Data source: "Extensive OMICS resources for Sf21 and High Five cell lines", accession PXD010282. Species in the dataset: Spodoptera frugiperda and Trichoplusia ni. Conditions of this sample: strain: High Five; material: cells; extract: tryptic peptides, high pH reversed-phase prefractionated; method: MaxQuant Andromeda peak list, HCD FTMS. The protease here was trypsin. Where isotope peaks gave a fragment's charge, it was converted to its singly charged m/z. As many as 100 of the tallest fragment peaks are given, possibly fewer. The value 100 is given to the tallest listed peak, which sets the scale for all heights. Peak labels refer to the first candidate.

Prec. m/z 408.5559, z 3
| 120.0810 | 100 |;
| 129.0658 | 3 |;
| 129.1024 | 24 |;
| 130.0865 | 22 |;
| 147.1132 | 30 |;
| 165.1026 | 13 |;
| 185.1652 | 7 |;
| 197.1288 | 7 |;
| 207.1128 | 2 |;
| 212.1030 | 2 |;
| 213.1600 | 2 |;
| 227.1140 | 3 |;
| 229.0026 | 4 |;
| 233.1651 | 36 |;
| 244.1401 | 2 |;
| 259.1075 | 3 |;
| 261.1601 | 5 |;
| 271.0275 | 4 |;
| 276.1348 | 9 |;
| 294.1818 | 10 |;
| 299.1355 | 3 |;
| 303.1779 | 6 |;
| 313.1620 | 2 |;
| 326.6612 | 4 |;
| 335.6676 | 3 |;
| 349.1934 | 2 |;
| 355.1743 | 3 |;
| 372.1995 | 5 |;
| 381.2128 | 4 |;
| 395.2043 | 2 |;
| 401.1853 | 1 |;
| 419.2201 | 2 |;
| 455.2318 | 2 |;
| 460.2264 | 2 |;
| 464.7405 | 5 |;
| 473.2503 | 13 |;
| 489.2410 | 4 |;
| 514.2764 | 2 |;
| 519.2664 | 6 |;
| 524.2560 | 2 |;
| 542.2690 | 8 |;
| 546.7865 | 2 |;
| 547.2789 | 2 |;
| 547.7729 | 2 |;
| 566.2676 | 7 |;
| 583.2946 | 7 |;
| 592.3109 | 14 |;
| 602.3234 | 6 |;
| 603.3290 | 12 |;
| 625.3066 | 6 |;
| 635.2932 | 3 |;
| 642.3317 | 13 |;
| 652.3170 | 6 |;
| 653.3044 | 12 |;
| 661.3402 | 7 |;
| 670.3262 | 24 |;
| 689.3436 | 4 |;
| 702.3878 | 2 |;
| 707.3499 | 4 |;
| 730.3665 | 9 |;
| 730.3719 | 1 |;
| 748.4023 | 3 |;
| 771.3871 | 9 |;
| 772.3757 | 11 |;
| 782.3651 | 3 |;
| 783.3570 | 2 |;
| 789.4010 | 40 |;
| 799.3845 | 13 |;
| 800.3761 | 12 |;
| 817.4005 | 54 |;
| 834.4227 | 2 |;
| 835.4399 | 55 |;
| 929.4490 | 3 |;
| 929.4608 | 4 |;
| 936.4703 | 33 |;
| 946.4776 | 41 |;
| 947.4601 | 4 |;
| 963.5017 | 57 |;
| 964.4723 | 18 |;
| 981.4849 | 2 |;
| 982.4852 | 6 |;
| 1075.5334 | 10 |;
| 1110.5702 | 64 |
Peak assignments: 120.0810 Imm-F, 129.1024 y1-H2O, 130.0865 y1-NH3, 147.1132 y1, 212.1030 internal PN, 233.1651 a2, 244.1401 internal SR, 261.1601 b2, 276.1348 internal FQ, 294.1818 y2, 299.1355 internal PNS, 372.1995 internal QSR, 381.2128 y3, 473.2503 y8-H2O++, 519.2664 internal FQSR, 546.7865 y9-H2O++, 547.2789 y9-NH3++, 592.3109 y5, 835.4399 y7, 946.4776 y8-NH3, 963.5017 y8, 1110.5702 y9
Shortlist:
1. LFQSRPNSFK: 99%
Elemental formula: C56H86N16O15
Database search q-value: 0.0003
From protein: PC4 and SFRS1-interacting protein isoform X1 (LOC113504271, A0A7E5WNH3)
Residues: 310-319
Taxon: Trichoplusia ni
Measured neutral mass: 1222.646 Da